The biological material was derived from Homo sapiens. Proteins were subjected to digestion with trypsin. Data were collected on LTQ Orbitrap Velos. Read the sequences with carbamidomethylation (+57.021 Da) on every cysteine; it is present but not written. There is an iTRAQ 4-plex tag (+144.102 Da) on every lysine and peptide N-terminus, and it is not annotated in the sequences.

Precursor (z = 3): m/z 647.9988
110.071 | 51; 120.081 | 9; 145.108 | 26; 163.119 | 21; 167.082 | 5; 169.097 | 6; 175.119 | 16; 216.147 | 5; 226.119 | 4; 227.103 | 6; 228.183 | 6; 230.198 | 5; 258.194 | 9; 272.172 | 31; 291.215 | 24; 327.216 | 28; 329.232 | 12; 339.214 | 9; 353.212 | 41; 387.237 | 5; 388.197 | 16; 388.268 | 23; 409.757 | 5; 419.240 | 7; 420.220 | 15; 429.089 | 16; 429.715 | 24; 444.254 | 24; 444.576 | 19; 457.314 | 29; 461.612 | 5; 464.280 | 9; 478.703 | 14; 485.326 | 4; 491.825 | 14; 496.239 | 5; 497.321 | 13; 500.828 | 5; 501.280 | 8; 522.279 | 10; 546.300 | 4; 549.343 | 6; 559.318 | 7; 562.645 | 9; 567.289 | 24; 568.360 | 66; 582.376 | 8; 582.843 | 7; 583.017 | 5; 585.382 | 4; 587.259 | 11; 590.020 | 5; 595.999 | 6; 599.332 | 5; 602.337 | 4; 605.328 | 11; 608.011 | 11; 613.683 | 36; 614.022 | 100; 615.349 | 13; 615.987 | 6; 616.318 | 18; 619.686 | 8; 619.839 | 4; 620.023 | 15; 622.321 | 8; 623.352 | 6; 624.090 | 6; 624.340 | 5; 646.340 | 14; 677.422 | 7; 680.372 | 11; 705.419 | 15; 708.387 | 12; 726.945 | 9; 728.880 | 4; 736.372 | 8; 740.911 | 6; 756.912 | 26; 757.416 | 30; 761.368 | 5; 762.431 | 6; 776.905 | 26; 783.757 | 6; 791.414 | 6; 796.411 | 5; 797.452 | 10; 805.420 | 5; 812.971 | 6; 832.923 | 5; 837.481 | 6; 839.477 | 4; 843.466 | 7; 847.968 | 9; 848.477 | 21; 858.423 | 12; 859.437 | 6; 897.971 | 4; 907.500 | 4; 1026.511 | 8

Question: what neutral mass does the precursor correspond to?
1940.975 Da, obtained as 3 × (m/z − 1.00728).

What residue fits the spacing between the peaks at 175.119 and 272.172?
The separation is 97.053, consistent with proline (P) at residue mass 97.053.

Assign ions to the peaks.
- imm H, 110.071
- cleaved tag, 145.108
- y1, 175.119
- b1, 216.147
- y2, 272.172
- b2, 329.232
- b6++, 353.212
- b7++, 409.757
- internal AHIP, 419.240
- y8-H3PO4++, 429.715
- y8++, 478.703
- b4, 497.321
- b5, 568.360
- a6, 677.422
- b6, 705.419
- y7-H3PO4, 761.368
- y8-H3PO4, 858.423
- y8-H3PO4 13C, 859.437
- y10-H3PO4, 1026.511

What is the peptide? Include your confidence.
  ALPAAHIPAPPHEGS[Phospho]PR | near certain, 99%

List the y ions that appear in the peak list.
y1, y2 and y8.

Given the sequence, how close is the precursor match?
The calculated m/z comes out at 647.9987, for an error of +0.1 ppm.

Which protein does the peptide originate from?
Zinc finger protein with KRAB and SCAN domains 1 (ZKSCAN1, P17029), residues 194 to 210.